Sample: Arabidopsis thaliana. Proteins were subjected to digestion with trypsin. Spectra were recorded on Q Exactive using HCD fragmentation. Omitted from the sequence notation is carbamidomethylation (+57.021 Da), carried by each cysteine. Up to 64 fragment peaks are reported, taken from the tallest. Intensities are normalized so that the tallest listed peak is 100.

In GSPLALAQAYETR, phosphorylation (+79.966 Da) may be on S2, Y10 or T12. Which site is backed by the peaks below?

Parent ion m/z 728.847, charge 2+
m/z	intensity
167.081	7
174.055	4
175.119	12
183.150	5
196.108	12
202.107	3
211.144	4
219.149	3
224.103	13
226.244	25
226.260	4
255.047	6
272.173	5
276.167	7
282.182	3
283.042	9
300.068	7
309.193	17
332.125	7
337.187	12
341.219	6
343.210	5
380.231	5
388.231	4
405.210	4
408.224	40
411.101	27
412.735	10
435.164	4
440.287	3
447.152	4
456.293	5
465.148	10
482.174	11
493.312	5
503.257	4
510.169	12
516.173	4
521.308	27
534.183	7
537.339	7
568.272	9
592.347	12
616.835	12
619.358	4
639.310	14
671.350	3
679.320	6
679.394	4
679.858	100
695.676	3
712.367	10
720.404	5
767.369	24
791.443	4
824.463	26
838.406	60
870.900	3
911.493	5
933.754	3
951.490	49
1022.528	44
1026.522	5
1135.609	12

GS(+79.97)PLALAQAYETR, modified at S2. Ion(s) y7 at 838.406, y8 at 951.490 and y9 at 1022.528: match for S2, no match for Y10. On the basis of y7 at 838.406, y8 at 951.490 and y9 at 1022.528, the site that fits is S2, not T12.

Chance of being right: 99%
What each peak is: y1 +R at 175.12, y2 +T at 276.17, y3 +E at 405.21, y4 +Y at 568.27, y5 +A at 639.31, y6 +Q at 767.37, y7 +A at 838.41, y8 +L at 951.49, y9 +A at 1022.53, y10 +L at 1135.61, y11++ +P at 616.84, b4 at 435.16, y9-NH3++ at 503.26, b3-H3PO4 at 224.10, b4-H3PO4 at 337.19, b5-H3PO4 at 408.22, b6-H3PO4 at 521.31, b7-H3PO4 at 592.35, b8-H3PO4 at 720.40, b9-H3PO4 at 791.44, p-H3PO4++ at 679.86, int. PL-CO at 183.15, int. PL at 211.14, int. PLA at 282.18